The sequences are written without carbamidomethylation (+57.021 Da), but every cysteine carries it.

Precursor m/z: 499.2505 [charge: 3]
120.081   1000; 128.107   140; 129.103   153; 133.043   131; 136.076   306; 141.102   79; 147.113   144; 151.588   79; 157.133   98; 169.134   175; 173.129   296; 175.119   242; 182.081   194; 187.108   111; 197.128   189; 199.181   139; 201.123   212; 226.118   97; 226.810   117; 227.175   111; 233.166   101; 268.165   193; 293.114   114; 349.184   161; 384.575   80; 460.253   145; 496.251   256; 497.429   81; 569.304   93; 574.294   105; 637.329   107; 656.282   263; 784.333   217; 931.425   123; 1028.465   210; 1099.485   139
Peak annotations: y(1) +R at 175.119, y(3) +SS at 349.184, y(4) +F at 496.251, y(5) +C at 656.282, y(7) +GA at 784.333, y(8) +F at 931.425, y(9) +P at 1028.465, y(10) +A at 1099.485, b(2) +VT at 201.123, a(2) at 173.129, internal-PV-CO at 169.134, internal-PV at 197.128, internal-PVA at 268.165, internal-PVAPFG at 569.304, imm(F) at 120.081, imm(C(cam)) at 133.043
Peptide matches:
- VTPVAPFGACFSSR, 0.99
Molecular formula: C67H102N18O19S; Calculated mass: 1494.7289 Da; Precursor error: +0.5 ppm; Organism: Olea europaea; Precursor neutral mass: 1494.730 Da

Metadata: The sample was sourced from Olea europaea subsp. europaea. Sample conditions: strain: cultivar Galega vulgar, embryogenic line; material: conditioned culture medium (secretome). The enzyme used for digestion was trypsin. Instrument: Orbitrap Exploris 240.